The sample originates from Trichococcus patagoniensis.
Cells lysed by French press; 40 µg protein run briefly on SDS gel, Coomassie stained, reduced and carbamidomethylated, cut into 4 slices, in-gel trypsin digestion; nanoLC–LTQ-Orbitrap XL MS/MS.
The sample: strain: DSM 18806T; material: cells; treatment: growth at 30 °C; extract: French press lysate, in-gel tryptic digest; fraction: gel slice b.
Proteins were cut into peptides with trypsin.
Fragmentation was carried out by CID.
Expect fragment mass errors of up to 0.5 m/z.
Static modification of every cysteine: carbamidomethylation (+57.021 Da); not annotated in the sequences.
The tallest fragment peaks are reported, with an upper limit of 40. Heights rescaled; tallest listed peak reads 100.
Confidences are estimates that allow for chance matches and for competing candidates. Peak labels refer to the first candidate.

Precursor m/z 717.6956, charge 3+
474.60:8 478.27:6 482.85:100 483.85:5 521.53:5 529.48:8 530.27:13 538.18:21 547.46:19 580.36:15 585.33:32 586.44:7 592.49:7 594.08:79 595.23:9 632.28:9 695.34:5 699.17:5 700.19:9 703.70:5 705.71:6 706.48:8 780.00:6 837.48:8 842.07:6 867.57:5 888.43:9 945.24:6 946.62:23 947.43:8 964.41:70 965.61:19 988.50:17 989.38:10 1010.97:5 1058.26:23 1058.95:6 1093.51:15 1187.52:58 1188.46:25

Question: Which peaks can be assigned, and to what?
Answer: y4+ at 478.27, y8+ at 964.41, y8++ at 482.85, y9+ at 1093.51, y9++ at 547.46, y11++ at 632.28, y16++ at 946.62, y17++ at 1010.97, b7+ at 888.43, b9++ at 530.27, b10+ at 1187.52, b10++ at 594.08, b14++ at 837.48, b10-H2O++ at 585.33, y8+ isotope at 965.61, b10+ isotope at 1188.46

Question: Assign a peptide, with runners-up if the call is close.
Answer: MQTLREEGIEPFQNGFVR, 99%